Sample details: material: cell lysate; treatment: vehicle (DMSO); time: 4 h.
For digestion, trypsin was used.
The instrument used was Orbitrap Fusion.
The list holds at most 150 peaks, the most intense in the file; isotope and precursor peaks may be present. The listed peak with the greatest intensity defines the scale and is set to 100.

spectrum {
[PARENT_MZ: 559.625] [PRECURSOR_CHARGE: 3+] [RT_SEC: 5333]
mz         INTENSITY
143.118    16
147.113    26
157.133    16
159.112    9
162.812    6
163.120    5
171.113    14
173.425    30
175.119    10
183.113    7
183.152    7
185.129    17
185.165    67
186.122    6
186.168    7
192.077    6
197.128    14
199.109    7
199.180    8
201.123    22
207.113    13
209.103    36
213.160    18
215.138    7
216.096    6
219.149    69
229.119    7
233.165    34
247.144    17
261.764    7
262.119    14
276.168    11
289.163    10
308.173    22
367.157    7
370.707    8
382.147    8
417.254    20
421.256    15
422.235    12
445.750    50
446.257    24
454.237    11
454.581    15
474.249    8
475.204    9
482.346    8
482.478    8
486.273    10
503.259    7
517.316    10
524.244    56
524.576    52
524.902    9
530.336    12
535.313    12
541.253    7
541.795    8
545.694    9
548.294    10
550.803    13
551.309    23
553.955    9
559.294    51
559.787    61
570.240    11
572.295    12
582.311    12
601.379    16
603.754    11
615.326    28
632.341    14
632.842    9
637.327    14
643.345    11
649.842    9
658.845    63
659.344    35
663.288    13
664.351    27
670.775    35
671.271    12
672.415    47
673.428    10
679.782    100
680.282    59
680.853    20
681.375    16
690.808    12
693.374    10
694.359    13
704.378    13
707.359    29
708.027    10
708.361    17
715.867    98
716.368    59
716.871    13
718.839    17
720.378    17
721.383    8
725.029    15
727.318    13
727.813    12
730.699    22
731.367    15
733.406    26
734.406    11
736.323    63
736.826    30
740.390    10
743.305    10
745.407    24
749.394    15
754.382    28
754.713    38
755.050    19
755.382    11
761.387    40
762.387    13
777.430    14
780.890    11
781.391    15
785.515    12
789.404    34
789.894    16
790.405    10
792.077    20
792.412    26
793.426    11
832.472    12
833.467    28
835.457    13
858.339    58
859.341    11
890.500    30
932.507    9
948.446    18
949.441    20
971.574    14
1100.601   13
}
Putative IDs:
1) VFNSEEDAIAAIKGGR - confident, 99%
Formula: C72H117N21O25 | Calculated mass: 1675.8529 Da | Bonds covered: 12 of 15 | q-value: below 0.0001 | Organism: [Clostridium] asparagiforme | Neutral mass: 1675.853 Da
What each peak is:
175.119 → y1
289.163 → y3
417.254 → y4
530.336 → y5
601.379 → y6
672.415 → y7
971.574 → y10
1100.601 → y11
550.803 → y11++
615.326 → y12++
658.845 → y13++
715.867 → y14++
789.404 → y15++
247.144 → b2
541.795 → y11-H2O++
649.842 → y13-H2O++
707.359 → y14-NH3++
780.890 → y15-NH3++
219.149 → a2
553.955 → precursor-NH3+++
659.344 → y13++ isotope
716.368 → y14++ isotope
716.871 → y14++ 2nd isotope
781.391 → y15-NH3++ isotope